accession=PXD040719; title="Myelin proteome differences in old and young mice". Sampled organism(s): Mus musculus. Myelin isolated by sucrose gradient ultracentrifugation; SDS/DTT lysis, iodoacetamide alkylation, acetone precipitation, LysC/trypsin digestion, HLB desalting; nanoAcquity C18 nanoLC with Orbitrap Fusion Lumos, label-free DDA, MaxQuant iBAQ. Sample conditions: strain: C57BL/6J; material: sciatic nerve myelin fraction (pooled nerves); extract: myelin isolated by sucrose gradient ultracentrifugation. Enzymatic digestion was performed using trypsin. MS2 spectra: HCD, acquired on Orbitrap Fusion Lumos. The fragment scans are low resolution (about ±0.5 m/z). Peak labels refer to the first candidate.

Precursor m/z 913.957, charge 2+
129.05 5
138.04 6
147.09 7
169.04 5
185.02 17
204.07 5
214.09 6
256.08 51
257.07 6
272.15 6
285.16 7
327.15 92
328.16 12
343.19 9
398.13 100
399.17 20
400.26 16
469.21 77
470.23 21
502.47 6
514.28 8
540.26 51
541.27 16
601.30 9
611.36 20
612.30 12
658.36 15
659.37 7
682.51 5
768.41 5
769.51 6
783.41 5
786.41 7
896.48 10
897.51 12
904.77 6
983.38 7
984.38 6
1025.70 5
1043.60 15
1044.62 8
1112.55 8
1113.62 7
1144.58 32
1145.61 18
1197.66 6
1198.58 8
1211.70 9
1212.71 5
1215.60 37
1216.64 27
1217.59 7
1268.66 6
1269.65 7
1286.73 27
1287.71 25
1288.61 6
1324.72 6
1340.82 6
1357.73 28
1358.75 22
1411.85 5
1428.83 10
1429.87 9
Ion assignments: 1215.60: y12, 1144.58: y11, 1357.73: y14, 1286.73: y13, 1216.64: y12 M+1, 1287.71: y13 M+1, 1358.75: y14 M+1, 470.23: b6, 399.17: b5, 1145.61: y11 M+1, 400.26: y4, 541.27: b7, 1043.60: y10, 658.36: y7, 328.16: b4, 612.30: b8, 897.51: y9-NH3, 896.48: y9-H2O, 1428.83: y15, 601.30: y6, 343.19: y3, 1429.87: y15 M+1, 1198.58: y12-NH3 or a14, 514.28: y5, 1044.62: y10 M+1, 786.41: y8, 1269.65: y13-NH3, 147.09: y1, 659.37: y7 M+1, 769.51: y8-NH3, 1197.66: y12-H2O, 1268.66: y13-H2O, 768.41: y8-H2O, 129.05: y1-H2O, 169.04: b2-NH3
Potential peptides: {"[Carbamyl]-AAAAAAAAATEQQGSNGPVK": "80%"}
Observed mass: 1825.899 Da